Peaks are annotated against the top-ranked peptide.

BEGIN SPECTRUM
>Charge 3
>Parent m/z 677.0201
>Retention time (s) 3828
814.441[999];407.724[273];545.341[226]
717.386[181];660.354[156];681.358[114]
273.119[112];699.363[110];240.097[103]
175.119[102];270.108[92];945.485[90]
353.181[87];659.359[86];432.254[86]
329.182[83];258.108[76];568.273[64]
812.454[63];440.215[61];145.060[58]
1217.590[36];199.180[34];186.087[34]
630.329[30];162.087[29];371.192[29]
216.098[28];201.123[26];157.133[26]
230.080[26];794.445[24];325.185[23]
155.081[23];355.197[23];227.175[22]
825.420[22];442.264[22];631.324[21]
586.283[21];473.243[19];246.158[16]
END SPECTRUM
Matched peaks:
175.119,y1
246.158,y2
432.254,y4
545.341,y5
717.386,y7
814.441,y8
407.724,y8 2+
945.485,y9
473.243,y9 2+
1217.590,y12
258.108,b2
371.192,b3
586.283,b5
699.363,b6
812.454,b7
240.097,b2-H2O
353.181,b3-H2O
440.215,b4-H2O
568.273,b5-H2O
681.358,b6-H2O
794.445,b7-H2O
145.060,int(SG)
155.081,int(PG)
186.087,int(GQ)
199.180,int(LL-CO)
201.123,int(LS)
216.098,int(SQ)
227.175,int(LL)
270.108,int(PGD)
273.119,int(SGQ)
329.182,int(QLS)
442.264,int(LSQL)
First choice: EQLSQLLSGQMPGDISVAR - high
PTMs: none | Molecular formula: C85H145N25O30S | Precursor error: +3.7 ppm | Intensity explained: 88% | Order not shown by the fragments: E1-Q2, S4-Q5, S8-Q10, G13-D14, S16-V17

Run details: Biological source: Xenopus laevis. The digesting enzyme was trypsin. Acquisition was done on Q Exactive Plus.